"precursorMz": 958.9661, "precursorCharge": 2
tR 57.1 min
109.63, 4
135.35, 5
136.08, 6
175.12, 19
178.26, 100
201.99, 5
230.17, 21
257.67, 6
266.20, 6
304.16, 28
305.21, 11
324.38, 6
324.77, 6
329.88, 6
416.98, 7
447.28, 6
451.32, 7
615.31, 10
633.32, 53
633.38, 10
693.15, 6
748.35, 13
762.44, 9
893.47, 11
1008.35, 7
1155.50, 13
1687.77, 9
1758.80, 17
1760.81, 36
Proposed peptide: (+42.01)-ASK(+304.21)EMFEDTVEER
Posterior probability: 99%
Close rivals: none close
Formula: C75[13C]7H130N18[15N]2O30S
Monoisotopic mass: 1915.9158 Da
Precursor error: +1.0 ppm
Matched intensity: 40%
Bond coverage: 7 of 12
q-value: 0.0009
Protein: Histone-binding protein RBBP7 (Rbbp7, Q60973)
Species: Mus musculus
Order not shown by the fragments: A1-K3, F6-E7, T9-E11
Assignments: {"y1": 175.12, "y2": 304.16, "tag ion": 305.21, "y5-H2O": 615.31, "y5": 633.32, "b3": 633.38, "y6": 748.35, "b4": 762.44, "b5": 893.47, "y9": 1155.50}

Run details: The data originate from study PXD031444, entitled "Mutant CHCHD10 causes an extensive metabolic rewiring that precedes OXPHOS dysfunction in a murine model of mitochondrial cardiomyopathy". Taxonomy: Mus musculus. Recorded for this sample: material: heart. Proteins were cut into peptides with trypsin. Instrument: Orbitrap Fusion Lumos; fragmentation: HCD.